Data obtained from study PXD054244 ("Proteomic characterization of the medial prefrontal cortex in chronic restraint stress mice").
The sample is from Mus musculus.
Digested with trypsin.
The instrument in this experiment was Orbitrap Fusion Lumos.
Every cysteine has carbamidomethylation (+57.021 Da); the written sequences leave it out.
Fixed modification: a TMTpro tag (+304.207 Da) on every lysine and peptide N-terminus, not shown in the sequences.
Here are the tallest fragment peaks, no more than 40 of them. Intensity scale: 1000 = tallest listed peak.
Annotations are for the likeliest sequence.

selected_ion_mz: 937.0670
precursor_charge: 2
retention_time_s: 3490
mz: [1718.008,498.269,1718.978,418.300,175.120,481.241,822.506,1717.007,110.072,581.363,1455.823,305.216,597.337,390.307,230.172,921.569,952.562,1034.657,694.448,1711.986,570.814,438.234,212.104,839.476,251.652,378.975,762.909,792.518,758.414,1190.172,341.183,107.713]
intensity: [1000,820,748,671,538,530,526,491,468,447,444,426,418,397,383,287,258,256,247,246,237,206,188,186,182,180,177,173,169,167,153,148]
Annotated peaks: 175.120 y1 +R; 498.269 y4 +PPE; 597.337 y5 +V; 1455.823 y12; 418.300 b1 +I; 581.363 b2 +Y; 694.448 b3 +L; 822.506 b4 +Q; 921.569 b5 +V; 1034.657 b6 +L; 481.241 y4-NH3; 390.307 a1; 305.216 intact tag
Potential peptides:
1. IYLQVLLEVPPER: firm
PTMs: only the fixed ones | Error: +8.0 ppm | Bonds covered: 9 of 12 | Observed mass: 1872.119 Da | Order not shown by the fragments: L7-E8, P10-E12